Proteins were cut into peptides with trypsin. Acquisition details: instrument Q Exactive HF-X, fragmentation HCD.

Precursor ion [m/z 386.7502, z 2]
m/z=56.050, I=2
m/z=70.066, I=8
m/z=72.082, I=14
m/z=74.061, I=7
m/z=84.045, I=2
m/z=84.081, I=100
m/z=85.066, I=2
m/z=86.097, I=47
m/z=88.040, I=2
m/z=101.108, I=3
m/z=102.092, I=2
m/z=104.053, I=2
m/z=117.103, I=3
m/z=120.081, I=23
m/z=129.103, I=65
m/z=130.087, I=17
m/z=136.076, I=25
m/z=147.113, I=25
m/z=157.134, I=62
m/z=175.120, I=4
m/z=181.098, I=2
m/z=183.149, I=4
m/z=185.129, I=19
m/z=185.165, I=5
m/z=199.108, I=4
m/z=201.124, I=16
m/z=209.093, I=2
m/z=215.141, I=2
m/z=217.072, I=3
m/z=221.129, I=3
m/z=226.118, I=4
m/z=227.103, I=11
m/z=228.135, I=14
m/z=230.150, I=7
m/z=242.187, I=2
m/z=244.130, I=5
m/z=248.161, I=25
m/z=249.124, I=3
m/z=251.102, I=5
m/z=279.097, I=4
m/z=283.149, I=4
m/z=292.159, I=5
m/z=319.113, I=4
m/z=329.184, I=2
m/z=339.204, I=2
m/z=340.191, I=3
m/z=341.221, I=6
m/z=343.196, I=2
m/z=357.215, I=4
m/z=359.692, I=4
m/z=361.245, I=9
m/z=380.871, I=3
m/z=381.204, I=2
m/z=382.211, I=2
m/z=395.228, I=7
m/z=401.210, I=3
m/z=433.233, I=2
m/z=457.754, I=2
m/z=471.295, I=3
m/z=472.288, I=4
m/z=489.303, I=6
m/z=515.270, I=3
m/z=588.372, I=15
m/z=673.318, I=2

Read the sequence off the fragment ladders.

The precursor sits at m/z 386.7502 with charge 2+, so the neutral mass is 771.486 Da.

From the C-terminus, the y series, with water plus one proton (19.018) as its origin:
y1 147.113: +128.095 = K
y2 248.161: +101.048 = T
y3 361.245: +113.084 = L/I
y4 489.303: +128.058 = Q
y5 588.372: +99.069 = V
MH+ exceeds the last y ion by 184.12, corresponding to possibly A + L/I

Reading, N- to C-terminus: <gap 184.12>VQLTK (unresolved stretches are given as masses). Leu and Ile weigh the same, so both are written L.

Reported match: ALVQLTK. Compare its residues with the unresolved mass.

- AL: calculated 184.121, observed 184.12
Calculated mass 771.485 Da; observed 771.486 Da.

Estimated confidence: 99%
Ion assignments: 84.081 [imm(K-NH3)] | 129.103 [y1-H2O] | 157.134 [a2] | 86.097 [imm(L/I)] | 147.113 [y1] | 248.161 [y2] | 185.129 [b2] | 130.087 [y1-NH3] | 588.372 [y5] | 72.082 [imm(V)] | 361.245 [y3] | 74.061 [imm(T)] | 230.150 [y2-H2O] | 395.228 [b4-NH3] | 489.303 [y4] | 341.221 [LVQ internal] | 101.108 [imm(K)] | 471.295 [y4-H2O] | 84.045 [imm(Q-NH3)] | 343.196 [QLT internal]